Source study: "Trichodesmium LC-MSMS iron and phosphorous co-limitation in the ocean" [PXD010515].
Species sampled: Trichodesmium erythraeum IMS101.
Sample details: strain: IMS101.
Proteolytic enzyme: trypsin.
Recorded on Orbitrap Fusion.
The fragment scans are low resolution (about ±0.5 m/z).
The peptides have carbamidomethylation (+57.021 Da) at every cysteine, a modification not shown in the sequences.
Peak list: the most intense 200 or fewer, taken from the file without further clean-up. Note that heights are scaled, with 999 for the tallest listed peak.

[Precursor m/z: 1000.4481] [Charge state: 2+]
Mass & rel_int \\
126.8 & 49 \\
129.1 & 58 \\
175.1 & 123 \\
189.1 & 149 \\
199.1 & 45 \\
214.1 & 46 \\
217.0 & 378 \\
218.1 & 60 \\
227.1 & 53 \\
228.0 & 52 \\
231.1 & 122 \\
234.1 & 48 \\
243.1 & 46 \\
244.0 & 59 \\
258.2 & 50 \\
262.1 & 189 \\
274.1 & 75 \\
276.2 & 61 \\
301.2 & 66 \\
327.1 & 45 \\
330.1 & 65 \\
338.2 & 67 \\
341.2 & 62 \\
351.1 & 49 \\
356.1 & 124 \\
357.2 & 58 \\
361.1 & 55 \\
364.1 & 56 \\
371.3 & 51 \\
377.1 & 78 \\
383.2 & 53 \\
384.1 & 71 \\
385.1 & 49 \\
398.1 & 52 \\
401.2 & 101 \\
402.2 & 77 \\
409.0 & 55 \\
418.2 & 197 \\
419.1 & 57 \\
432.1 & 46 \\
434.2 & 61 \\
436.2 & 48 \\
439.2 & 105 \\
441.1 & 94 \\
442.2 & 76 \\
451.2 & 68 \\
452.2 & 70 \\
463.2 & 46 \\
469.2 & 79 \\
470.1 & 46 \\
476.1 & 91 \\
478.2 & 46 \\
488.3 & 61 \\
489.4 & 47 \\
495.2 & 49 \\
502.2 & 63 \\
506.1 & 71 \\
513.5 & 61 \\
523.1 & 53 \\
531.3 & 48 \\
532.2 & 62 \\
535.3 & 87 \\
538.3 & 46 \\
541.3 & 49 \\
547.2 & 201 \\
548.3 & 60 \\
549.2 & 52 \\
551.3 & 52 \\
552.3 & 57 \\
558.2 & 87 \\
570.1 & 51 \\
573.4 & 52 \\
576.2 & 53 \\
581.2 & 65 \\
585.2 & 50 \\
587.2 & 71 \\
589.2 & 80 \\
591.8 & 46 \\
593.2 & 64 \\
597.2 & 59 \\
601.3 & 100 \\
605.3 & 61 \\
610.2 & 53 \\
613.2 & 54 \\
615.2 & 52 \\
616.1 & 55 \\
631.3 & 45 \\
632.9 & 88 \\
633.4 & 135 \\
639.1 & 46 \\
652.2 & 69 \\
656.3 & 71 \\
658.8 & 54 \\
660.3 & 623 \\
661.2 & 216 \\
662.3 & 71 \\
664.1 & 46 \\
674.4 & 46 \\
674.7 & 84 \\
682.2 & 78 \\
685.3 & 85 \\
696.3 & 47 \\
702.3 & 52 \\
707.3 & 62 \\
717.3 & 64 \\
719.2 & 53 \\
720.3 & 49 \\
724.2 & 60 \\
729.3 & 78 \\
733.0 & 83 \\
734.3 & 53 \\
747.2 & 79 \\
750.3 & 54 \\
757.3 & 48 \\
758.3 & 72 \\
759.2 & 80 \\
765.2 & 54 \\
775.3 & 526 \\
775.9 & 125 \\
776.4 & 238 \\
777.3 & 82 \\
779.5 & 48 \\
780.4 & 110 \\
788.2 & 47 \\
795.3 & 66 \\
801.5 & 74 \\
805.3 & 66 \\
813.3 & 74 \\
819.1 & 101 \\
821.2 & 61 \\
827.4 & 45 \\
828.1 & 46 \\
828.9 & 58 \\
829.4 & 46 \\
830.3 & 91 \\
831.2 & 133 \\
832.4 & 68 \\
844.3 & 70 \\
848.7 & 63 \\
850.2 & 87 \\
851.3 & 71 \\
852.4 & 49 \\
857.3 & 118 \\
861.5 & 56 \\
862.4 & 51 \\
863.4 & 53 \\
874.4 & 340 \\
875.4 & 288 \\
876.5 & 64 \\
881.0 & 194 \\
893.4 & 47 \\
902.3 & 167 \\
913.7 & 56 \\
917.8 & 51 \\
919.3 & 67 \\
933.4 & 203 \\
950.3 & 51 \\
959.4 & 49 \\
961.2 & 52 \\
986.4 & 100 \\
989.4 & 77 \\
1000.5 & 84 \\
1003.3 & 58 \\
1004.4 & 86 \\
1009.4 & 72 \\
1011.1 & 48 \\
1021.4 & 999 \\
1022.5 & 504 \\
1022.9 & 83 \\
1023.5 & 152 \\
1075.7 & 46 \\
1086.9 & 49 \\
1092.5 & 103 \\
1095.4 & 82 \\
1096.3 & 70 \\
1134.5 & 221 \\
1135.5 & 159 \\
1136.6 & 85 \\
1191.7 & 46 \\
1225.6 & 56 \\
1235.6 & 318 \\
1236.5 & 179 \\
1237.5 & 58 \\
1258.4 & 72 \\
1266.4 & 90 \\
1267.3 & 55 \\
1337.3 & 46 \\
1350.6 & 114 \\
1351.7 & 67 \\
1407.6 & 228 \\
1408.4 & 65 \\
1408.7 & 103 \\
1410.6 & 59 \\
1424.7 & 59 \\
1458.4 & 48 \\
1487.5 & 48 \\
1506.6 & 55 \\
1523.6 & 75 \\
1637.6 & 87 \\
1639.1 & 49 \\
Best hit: SEFNDGDTIFVDIENER (secure)
Modifications: none | Chemical formula: C85H126N22O34 | Monoisotopic mass: 1998.8807 Da | Cleavages seen: 14 of 16 | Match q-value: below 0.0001 | Organism: Trichodesmium erythraeum | Order taken from the database: S1-E2, N15-E16
Peaks accounted for: y1 (175.1); a2 (189.1); b2 (217.0); b3 (364.1); y3-NH3 (401.2); y3 (418.2); y3 13C (419.1); b4 (478.2); y4 (547.2); y4 13C (548.3); b5-NH3 (576.2); b5 (593.2); y5 (660.3); y5 13C (661.2); b7-H2O (747.2); y6-H2O (757.3); b7 (765.2); y6 (775.3); y14++ (819.1); y7-NH3 (857.3); y7 (874.4); y8-NH3 (1004.4); y8 (1021.4); y8 13C (1022.5); y9 (1134.5); y9 13C (1135.5); y10 (1235.6); y10 13C (1236.5); y11 (1350.6); y11 13C (1351.7); y12 (1407.6); y12 13C (1408.4)